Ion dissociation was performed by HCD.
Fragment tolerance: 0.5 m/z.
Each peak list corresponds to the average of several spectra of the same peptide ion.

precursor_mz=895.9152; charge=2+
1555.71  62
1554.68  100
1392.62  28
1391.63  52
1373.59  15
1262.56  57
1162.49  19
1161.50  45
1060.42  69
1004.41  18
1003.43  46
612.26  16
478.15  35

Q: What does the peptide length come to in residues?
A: 15 amino acid residues.

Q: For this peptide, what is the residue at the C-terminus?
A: It is lysine (K).

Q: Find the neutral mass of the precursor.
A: The calculation (m/z − 1.00728) × 2 returns 1789.816 Da.

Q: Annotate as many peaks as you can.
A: 1554.68: y13, 1060.42: y9, 1555.71: y13 13C, 1262.56: y11, 1391.63: y12, 1003.43: y8, 1161.50: y10, 478.15: y4, 1392.62: y12 13C, 1162.49: y10 13C, 1004.41: y8 13C, 612.26: b5-H2O, 1373.59: y12-H2O

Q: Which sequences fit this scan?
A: VHYETTGPEIWEDSK
Probability correct: 99%

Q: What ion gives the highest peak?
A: At m/z 1554.68: y13, corresponding to the last 13 residues (YETTGPEIWEDSK), charge 1+.

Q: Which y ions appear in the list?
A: y4, y8, y9, y10, y11, y12 and y13.

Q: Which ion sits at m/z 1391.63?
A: The peak at m/z 1391.63 is y12: the last 12 residues (ETTGPEIWEDSK), charge 1+.